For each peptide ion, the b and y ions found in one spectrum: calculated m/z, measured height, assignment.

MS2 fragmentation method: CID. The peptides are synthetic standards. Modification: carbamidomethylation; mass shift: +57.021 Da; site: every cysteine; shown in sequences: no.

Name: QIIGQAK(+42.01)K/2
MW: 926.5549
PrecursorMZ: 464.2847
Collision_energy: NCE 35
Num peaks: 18
147.113 10 y1
242.150 15 b2
258.661 1 y4^2
287.171 1 y5^2
317.218 9 y2
343.713 77 y6^2
355.234 7 b3
388.255 45 y3
391.232 2 b7^2
400.255 8 y7^2
412.255 5 b4
516.314 9 y4
540.314 3 b5
573.336 100 y5
611.351 3 b6
686.420 47 y6
781.457 11 b7
799.504 4 y7

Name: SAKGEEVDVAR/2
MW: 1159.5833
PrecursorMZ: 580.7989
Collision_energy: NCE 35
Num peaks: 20
175.119 2 y1
246.156 2 y2
287.171 3 b3
344.193 5 b4
345.224 23 y3
460.251 10 y4
473.235 8 b5
493.743 8 b10^2
501.764 100 y9^2
537.283 8 y10^2
559.320 19 y5
602.278 5 b6
688.362 21 y6
701.346 4 b7
816.373 16 b8
817.405 20 y7
874.427 96 y8
915.442 2 b9
986.479 2 b10
1002.521 4 y9

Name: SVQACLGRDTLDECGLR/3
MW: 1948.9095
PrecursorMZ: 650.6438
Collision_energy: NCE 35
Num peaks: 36
187.108 2 b2
288.203 3 y2
315.166 7 b3
345.224 8 y3
375.166 5 y6^2
386.203 4 b4
431.708 6 y7^2
436.724 7 b8^2
482.232 2 y8^2
494.237 3 b9^2
505.255 17 y4
544.761 42 b10^2
546.234 6 b5
601.303 42 b11^2
617.796 11 y10^2
634.298 22 y5
646.307 1 y11^2
658.817 8 b12^2
659.318 6 b6
702.849 14 y12^2
716.340 3 b7
723.338 15 b13^2
749.325 78 y6
782.864 24 y13^2
803.353 11 b14^2
818.383 51 y14^2
831.864 7 b15^2
862.409 18 y7
872.441 2 b8
882.412 100 y15^2
888.406 17 b16^2
963.456 2 y8
987.468 2 b9
1078.483 4 y9
1088.515 7 b10
1201.599 3 b11

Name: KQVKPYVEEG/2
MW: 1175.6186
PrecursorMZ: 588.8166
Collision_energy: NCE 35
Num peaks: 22
205.082 10 y2
257.161 8 b2
334.124 10 y3
356.229 43 b3
372.724 4 b6^2
411.206 4 y7^2
422.258 7 b7^2
433.193 8 y4
460.740 4 y8^2
484.324 56 b4
486.779 72 b8^2
524.769 19 y9^2
551.301 100 b9^2
581.377 29 b5
596.256 4 y5
693.309 85 y6
744.440 25 b6
821.404 37 y7
843.509 87 b7
920.472 57 y8
972.551 52 b8
1048.531 86 y9

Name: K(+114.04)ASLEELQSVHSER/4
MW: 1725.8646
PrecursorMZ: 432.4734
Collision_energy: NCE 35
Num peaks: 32
175.119 2 y1
201.111 2 b3^2
257.653 4 b4^2
264.630 1 y4^2
281.475 2 y7^3
304.162 2 y2
314.182 13 b2
319.170 15 y8^3
322.174 22 b5^2
357.680 21 y6^2
362.184 13 y9^3
386.695 12 b6^2
391.194 1 y3
401.214 11 b3
405.198 14 y10^3
421.709 39 y7^2
443.237 14 b7^2
471.904 6 y12^3
475.244 1 b12^3
478.251 42 y8^2
495.583 1 y13^3
507.267 4 b8^2
514.298 20 b4
518.258 1 b13^3
528.253 1 y4
542.773 100 y9^2
550.783 5 b9^2
607.294 22 y10^2
643.341 11 b5
663.836 2 y11^2
707.352 2 y12^2
772.384 8 b6

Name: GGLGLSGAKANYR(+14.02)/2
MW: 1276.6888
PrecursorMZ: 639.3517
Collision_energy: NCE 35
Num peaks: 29
189.135 1 y1
228.134 2 b3
285.156 9 b4
352.198 7 y2
368.709 2 y6^2
371.216 3 b9^2
397.219 3 y7^2
398.240 7 b5
440.735 36 y8^2
463.756 2 b11^2
466.241 11 y3
485.272 4 b6
497.277 15 y9^2
525.788 41 y10^2
537.278 40 y4
542.293 2 b7
582.330 26 y11^2
610.841 4 y12^2
613.330 4 b8
665.373 32 y5
736.410 17 y6
741.425 3 b9
793.432 68 y7
812.462 5 b10
880.464 100 y8
926.505 3 b11
993.548 8 y9
1050.569 9 y10
1089.569 4 b12

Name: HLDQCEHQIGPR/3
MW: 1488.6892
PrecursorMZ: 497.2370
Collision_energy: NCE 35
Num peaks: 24
175.119 4 y1
251.150 28 b2
272.172 3 y2
327.637 1 b5^2
329.193 24 y3
354.201 15 y6^2
366.177 12 b3
418.722 3 y7^2
442.277 34 y4
460.688 20 b7^2
524.717 22 b8^2
562.767 9 y9^2
570.336 29 y5
581.259 10 b9^2
609.770 4 b10^2
620.280 100 y10^2
654.266 5 b5
658.296 1 b11^2
676.822 69 y11^2
707.395 12 y6
783.309 12 b6
836.437 3 y7
920.368 3 b7
996.468 2 y8

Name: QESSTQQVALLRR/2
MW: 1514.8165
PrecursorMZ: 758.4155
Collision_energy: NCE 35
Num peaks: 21
258.108 2 b2
345.140 1 b3
428.280 2 y7^2
444.304 2 y3
492.309 2 y8^2
533.220 4 b5
542.833 4 y9^2
557.388 2 y4
586.349 5 y10^2
628.425 6 y5
629.865 100 y11^2
661.279 1 b6
671.360 8 b12^2
694.386 10 y12^2
727.494 28 y6
855.552 2 y7
959.443 1 b9
983.611 1 y8
1072.527 1 b10
1084.659 2 y9
1341.712 11 b12

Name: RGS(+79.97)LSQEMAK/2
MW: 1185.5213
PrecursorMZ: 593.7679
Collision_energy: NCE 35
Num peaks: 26
214.130 34 b2
218.150 41 y2
291.126 2 b5^2
303.649 8 y5^2
347.165 3 y6^2
349.190 99 y3
355.155 2 b6^2
381.128 8 b3
403.707 15 y7^2
419.676 26 b7^2
478.233 52 y4
485.197 26 b8^2
487.207 17 y8^2
494.212 21 b4
515.717 28 y9^2
520.715 20 b9^2
581.244 21 b5
606.292 15 y5
693.324 48 y6
709.303 21 b6
806.408 100 y7
838.345 66 b7
969.386 55 b8
973.406 42 y8
1030.427 6 y9
1040.423 79 b9

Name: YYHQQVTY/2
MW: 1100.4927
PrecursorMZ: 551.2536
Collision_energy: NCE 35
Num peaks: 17
182.081 48 y1
283.129 65 y2
327.134 2 b2
382.197 7 y3
388.190 3 y6^2
410.193 6 b6^2
460.717 88 b7^2
464.193 6 b3
469.722 1 y7^2
510.256 4 y4
592.251 4 b4
638.314 3 y5
720.310 23 b5
775.373 4 y6
819.378 100 b6
920.426 83 b7
938.437 2 y7

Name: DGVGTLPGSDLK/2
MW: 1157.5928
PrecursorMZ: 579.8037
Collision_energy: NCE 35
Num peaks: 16
260.197 4 y2
272.124 16 b3
329.146 5 b4
375.224 1 y3
430.193 9 b5
493.779 7 y10^2
519.277 2 y5
522.290 2 y11^2
543.277 50 b6
616.330 100 y6
640.330 1 b7
729.414 28 y7
830.462 15 y8
887.483 79 y9
899.411 5 b10
1012.495 3 b11

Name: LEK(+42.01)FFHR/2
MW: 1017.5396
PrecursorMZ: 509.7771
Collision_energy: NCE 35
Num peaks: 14
175.119 13 y1
243.134 14 b2
312.178 26 y2
388.714 100 y5^2
413.239 51 b3
422.721 1 b6^2
453.235 33 y6^2
459.246 39 y3
560.308 8 b4
606.315 67 y4
707.376 5 b5
776.420 58 y5
844.435 18 b6
905.463 5 y6

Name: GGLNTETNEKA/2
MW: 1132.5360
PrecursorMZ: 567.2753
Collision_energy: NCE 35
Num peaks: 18
218.150 14 y2
228.134 15 b3
342.177 14 b4
347.193 8 y3
396.690 2 y7^2
443.225 14 b5
453.712 12 y8^2
461.235 25 y4
510.254 100 y9^2
522.751 19 b10^2
538.765 12 y10^2
562.283 7 y5
673.315 17 b7
691.326 42 y6
787.358 5 b8
792.373 46 y7
906.416 41 y8
916.401 25 b9

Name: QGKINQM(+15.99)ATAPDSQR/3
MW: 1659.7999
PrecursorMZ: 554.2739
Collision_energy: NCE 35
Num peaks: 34
186.087 1 b2
271.158 1 b5^2
301.648 26 y5^2
303.178 2 y2
337.167 5 y6^2
387.691 3 y7^2
390.210 7 y3
408.705 5 b7^2
423.209 2 y8^2
427.266 3 b4
444.224 12 b8^2
494.748 18 b9^2
496.727 7 y9^2
505.237 9 y4
530.266 37 b10^2
541.309 2 b5
560.756 2 y10^2
578.793 2 b11^2
602.289 100 y5
617.778 2 y11^2
636.306 14 b12^2
669.368 3 b6
673.326 29 y6
674.320 9 y12^2
679.822 4 b13^2
738.367 4 y13^2
743.851 4 b14^2
766.878 4 y14^2
774.374 26 y7
816.403 1 b7
845.411 6 y8
887.440 1 b8
988.488 1 b9
1059.525 2 b10